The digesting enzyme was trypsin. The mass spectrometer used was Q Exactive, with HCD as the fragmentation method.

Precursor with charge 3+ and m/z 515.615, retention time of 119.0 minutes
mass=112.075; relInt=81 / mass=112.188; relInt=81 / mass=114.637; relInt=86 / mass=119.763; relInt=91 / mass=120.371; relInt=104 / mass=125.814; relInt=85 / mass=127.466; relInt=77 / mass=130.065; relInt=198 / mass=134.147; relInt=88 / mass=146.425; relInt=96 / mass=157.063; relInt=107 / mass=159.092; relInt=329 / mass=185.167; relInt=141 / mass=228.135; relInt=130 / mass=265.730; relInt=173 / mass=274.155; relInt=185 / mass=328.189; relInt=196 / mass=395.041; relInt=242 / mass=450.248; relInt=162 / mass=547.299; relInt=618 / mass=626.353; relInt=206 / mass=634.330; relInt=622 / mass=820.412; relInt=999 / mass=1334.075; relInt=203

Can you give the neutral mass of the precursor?
Taking the proton mass 1.00728 off the m/z and then multiplying by 3 gives 1543.823 Da.

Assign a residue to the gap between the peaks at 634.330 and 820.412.
The gap amounts to 186.082; the matching residue is tryptophan (W) at residue mass 186.079.

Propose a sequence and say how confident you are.
VDIVQAVWSPFQR
Assignment confidence: 99%
Next best: nothing close

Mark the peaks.
450.248 -> y3, 547.299 -> y4, 274.155 -> y4²⁺, 634.330 -> y5, 820.412 -> y6, 328.189 -> b3, 626.353 -> b6, 228.135 -> internal-VQ, 159.092 -> Imm-W

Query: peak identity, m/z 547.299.
m/z 547.299 is assigned as y4, that is, the last 4 residues (PFQR), charge 1+.